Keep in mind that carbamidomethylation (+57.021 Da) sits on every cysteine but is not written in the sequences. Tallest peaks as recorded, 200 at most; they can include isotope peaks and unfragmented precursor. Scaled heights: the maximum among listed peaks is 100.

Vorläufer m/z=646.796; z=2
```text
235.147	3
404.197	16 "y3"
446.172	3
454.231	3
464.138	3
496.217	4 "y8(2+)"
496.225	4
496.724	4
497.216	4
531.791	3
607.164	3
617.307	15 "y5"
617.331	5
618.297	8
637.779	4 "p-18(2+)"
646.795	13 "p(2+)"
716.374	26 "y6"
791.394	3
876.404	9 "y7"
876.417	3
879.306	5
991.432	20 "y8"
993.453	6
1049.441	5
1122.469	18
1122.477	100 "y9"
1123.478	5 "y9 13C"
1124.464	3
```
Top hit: GIMN(+0.98)CVNVCPK
How sure: 99%
Mods: deamidation on N4; Cleavages seen: 6 of 10; Neutral mass: 1291.577 Da

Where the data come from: The proteins underwent trypsin digestion. The measurements were made on timsTOF HT.